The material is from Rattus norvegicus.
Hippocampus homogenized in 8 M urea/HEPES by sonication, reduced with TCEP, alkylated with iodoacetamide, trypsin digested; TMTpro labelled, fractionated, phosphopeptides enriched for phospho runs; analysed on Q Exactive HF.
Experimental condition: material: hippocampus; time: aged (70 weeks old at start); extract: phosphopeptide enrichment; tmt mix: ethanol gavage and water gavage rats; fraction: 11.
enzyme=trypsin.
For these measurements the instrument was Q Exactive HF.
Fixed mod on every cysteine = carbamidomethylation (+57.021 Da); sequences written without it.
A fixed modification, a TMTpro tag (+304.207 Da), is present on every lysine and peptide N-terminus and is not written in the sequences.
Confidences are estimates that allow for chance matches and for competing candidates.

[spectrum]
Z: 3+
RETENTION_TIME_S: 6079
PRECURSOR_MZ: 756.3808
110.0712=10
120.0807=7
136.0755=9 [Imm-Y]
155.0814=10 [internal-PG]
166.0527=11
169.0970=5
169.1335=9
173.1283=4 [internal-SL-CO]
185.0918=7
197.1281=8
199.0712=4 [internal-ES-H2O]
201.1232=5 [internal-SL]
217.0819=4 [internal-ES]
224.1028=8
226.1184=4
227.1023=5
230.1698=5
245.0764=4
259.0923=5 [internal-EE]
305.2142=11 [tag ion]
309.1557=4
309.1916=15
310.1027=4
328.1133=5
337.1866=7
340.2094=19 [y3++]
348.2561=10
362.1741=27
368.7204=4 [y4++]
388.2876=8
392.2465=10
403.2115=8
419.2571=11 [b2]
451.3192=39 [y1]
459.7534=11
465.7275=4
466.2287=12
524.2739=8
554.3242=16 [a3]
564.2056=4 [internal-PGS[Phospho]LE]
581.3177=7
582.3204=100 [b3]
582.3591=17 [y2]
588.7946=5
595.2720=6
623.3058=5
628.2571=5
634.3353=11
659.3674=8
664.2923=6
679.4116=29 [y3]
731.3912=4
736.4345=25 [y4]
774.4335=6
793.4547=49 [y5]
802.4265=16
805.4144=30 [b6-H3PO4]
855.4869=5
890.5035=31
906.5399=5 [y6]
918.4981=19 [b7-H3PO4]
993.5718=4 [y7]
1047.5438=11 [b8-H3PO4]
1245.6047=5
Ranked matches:
1) GGYPGS[Phospho]LEESLGGPMK (secure)
Mass error: +0.2 ppm
Share of listed intensity explained: 56%
Bond coverage: 9 of 15
Taxon: Rattus norvegicus
Order not shown by the fragments: G1-G2, P4-E9